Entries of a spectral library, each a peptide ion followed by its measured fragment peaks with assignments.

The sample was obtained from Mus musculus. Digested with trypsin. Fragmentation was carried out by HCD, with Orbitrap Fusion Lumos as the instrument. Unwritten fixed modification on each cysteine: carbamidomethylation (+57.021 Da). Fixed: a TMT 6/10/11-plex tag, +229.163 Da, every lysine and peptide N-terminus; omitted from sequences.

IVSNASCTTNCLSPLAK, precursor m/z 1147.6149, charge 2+
176.160|2
178.199|6
178.205|8
183.149|3
230.170|55 [whole tag]
282.181|3 [int(PLA)]
315.259|23 [a1]
343.254|42 [b1]
376.276|32 [y1]
414.328|5 [a2]
442.323|32 [b2]
447.313|24 [y2]
503.332|2
529.355|15 [b3]
560.397|3 [y3]
573.295|3
615.403|8 [a4]
625.386|3 [b4-H2O]
643.398|26 [b4]
655.434|7
656.447|3
657.450|100 [y4]
686.440|8 [a5]
708.315|3
714.435|24 [b5]
728.487|30
773.471|3 [a6]
782.497|4
783.457|3 [b6-H2O]
797.510|2
801.467|18 [b6]
841.571|9
910.592|54
933.502|8 [a7]
943.486|4 [b7-H2O]
961.498|16 [b7]
1024.635|6
1034.548|5 [a8]
1038.052|2
1062.545|16 [b8]
1065.603|3
1066.085|7
1085.602|6
1094.114|32
1119.571|4
1125.683|6
1130.498|3
1135.599|4 [a9]
1145.583|5 [b9-H2O]
1163.593|13 [b9]
1226.730|5
1232.612|7
1249.640|7 [a10]
1259.625|5 [b10-H2O]
1277.636|37 [b10]
1329.629|3
1346.656|31
1386.762|4
1431.750|3
1459.741|15
1473.793|5
1530.778|15
1544.835|3
1745.900|5
Probability: 0.99